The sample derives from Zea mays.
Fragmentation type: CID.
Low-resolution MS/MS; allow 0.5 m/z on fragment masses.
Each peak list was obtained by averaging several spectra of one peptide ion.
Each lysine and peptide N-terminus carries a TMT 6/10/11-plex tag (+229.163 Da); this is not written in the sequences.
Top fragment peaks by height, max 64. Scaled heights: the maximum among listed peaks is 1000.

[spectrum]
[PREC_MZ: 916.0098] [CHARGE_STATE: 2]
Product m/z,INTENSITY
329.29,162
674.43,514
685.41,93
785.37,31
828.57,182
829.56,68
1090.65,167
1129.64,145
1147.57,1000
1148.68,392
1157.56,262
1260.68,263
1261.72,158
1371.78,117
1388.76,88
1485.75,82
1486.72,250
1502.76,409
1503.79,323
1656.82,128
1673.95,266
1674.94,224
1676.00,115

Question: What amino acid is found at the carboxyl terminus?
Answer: Arginine, written R.

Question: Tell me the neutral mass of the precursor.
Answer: Subtract 1.00728 from the m/z and multiply the result by 2: 1830.005 Da.

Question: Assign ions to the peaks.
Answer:
674.43,y6
1090.65,y10
1147.57,y11 +G
1260.68,y12 +I
1388.76,y13 +Q
1502.76,y14 +N
329.29,b1 +V
828.57,b6
1157.56,b9 +VTE
1486.72,b12 +SIE
1656.82,b14 +AV
785.37,y7-H2O
1371.78,y13-NH3
1485.75,y14-NH3
1129.64,y11-H2O or a9
829.56,b6 iso1
1148.68,y11 iso1
1261.72,y12 iso1
1503.79,y14 iso1

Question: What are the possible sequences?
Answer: VNQIGSVTESIEAVR
Match confidence: firm, 99%

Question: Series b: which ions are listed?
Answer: b1, b6, b9, b12 and b14.

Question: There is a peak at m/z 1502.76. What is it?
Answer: At m/z 1502.76: y14, corresponding to the last 14 residues (NQIGSVTESIEAVR), charge 1+.

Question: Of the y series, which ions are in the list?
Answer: y6, y10, y11, y12, y13 and y14.

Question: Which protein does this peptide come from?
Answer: Enolase 1 (ENO1, P26301), residues 355 to 369.